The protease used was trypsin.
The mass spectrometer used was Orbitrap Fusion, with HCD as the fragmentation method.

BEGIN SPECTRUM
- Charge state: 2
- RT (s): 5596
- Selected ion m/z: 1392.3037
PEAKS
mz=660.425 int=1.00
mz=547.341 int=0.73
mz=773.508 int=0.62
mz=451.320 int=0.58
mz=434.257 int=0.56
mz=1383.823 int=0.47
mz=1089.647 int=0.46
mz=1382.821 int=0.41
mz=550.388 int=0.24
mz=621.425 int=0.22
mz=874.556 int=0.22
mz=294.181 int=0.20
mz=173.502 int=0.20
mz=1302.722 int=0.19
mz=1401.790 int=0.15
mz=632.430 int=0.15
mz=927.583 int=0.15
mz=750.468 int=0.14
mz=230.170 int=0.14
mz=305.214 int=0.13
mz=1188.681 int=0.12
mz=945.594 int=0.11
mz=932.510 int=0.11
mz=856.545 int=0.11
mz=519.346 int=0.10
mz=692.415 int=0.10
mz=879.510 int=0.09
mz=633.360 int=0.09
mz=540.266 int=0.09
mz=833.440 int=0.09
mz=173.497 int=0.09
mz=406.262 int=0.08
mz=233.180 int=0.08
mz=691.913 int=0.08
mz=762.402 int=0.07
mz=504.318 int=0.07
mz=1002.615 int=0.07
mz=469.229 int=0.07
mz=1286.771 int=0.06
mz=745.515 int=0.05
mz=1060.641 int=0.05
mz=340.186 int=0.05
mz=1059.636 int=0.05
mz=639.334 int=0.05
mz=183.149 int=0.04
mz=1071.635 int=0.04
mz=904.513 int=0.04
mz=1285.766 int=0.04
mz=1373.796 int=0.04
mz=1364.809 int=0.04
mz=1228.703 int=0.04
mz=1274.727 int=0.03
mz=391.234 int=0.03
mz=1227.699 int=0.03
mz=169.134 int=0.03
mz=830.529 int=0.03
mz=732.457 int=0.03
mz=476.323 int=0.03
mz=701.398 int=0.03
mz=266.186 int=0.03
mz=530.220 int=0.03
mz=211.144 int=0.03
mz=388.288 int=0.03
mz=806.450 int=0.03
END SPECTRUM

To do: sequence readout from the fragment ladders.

A neutral mass of 2782.593 Da follows from the precursor at m/z 1392.3037 with charge 2+.

The y ladder begins at 19.018 (water plus a proton) and is read from the C-terminus:
y1 451.320: +432.302 = K(+304.21)
y2 550.388: +99.068 = V
y3 621.425: +71.037 = A
y4 750.468: +129.043 = E
y5 879.510: +129.042 = E
y7 1089.647: +210.137 = perhaps L/I + P (order unknown)
y9 1285.766: +196.119 = perhaps P + V (order unknown)
y10 1382.821: +97.055 = P
From the end of the y ladder to the whole peptide (MH+): 1400.78 = a gap, left open

From a start of one proton (1.007), the b ions read from the N-terminal end:
b1 434.257: +433.250 = E with the terminal +304.21
b2 547.341: +113.084 = L/I
b3 660.425: +113.084 = L/I
b4 773.508: +113.083 = L/I
b5 874.556: +101.048 = T
b6 945.594: +71.038 = A
b7 1002.615: +57.021 = G
b8 1059.636: +57.021 = G
b9 1188.681: +129.045 = E
b10 1302.722: +114.041 = N
b11 1401.790: +99.068 = V

These steps get as far as (tmtpro)-ELLLTAGGENVP(196.119 Da)(210.137 Da)EEAVK(tmtpro), leaving the gaps open. L is written for L/I.

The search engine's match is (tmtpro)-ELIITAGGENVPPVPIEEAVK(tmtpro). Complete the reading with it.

The gap of 196.119 is PV, calculated 196.121.
The gap of 210.137 is PI, calculated 210.137.
Peptide mass: 2782.598 Da (calculated).

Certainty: high, 99%
Ion assignments: 183.149 internal PI-28, 211.144 internal PI, 294.181 internal VPP, 305.214 intact tag, 340.186 internal PIE, 391.234 internal PPVP, 406.262 a1, 434.257 b1, 451.320 y1, 469.229 internal PIEE, 504.318 internal PPVPI, 519.346 a2, 540.266 internal PIEEA, 547.341 b2, 550.388 y2, 621.425 y3, 632.430 a3, 633.360 internal PPVPIE, 639.334 internal PIEEAV, 660.425 b3, 691.913 y10^2, 692.415 y10^2 iso1, 732.457 y4-18, 745.515 a4, 750.468 y4, 773.508 b4, 856.545 b5-18, 874.556 b5, 879.510 y5, 927.583 b6-18, 945.594 b6, 1002.615 b7, 1059.636 b8, 1060.641 b8 iso1, 1071.635 y7-18, 1089.647 y7, 1188.681 b9, 1274.727 a10, 1285.766 y9, 1286.771 y9 iso1, 1302.722 b10, 1364.809 y10-18, 1373.796 a11, 1382.821 y10, 1383.823 y10 iso1, 1401.790 b11